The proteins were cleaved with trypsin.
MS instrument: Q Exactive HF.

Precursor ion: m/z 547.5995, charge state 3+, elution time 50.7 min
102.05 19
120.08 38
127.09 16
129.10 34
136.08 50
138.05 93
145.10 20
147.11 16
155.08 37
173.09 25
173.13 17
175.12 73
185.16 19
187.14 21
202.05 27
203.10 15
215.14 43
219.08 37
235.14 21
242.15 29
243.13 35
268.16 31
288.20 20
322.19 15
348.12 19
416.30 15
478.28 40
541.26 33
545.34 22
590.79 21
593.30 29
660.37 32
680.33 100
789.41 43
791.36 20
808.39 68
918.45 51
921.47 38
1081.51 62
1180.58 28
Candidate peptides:
1. AM[Oxidation]EIVYEEDELKR: secure, 99%
Monoisotopic mass: 1639.7763 Da
Mass error: +0.2 ppm
Share of listed intensity explained: 39%
Residues whose order the peaks leave open: A1-M2, L11-K12
Peaks accounted for:
ion	m/z
y1	175.12
y3	416.30
y4	545.34
y5	660.37
y6	789.41
y7	918.45
y8	1081.51
y8++	541.26
y9	1180.58
y9++	590.79
b2	219.08
b3	348.12
b2-CH4SO	155.08
imm(E)	102.05
imm(Y)	136.08